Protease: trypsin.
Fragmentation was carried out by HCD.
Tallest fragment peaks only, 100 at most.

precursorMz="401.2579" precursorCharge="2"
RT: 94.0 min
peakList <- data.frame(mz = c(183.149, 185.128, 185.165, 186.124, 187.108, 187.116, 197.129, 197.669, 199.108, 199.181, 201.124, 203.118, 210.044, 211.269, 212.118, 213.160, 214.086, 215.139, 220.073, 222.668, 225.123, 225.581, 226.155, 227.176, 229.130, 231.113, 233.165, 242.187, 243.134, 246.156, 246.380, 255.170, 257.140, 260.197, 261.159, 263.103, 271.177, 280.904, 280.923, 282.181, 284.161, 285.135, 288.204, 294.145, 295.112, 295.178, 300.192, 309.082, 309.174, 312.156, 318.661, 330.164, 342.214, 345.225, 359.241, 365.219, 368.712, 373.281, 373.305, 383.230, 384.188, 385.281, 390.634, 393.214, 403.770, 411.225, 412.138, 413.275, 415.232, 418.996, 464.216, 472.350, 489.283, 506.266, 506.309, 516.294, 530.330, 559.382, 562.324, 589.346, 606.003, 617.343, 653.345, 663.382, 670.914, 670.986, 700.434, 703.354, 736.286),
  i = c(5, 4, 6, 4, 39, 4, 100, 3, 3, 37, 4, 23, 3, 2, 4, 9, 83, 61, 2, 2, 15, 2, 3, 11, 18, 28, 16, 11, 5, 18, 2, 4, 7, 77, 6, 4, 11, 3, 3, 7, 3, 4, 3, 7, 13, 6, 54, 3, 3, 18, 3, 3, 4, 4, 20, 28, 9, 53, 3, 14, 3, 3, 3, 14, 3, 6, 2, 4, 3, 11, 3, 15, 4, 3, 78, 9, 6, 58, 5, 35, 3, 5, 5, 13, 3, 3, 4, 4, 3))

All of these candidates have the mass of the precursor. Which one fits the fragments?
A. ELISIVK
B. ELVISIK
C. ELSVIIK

C; ELSVIIK. Number of matched b and y ions: 2 for A, 3 for B and 6 for C.

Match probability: 90%
Assignments: a2 215.139, b2-H2O 225.123, y2-H2O 242.187, b2 243.134, y2 260.197, int. LSV-H2O 282.181, int. LSV 300.192, b3-H2O 312.156, b3 330.164, y3 373.281, b4-H2O 411.225, int. LSVI 413.275, y4 472.350, y5 559.382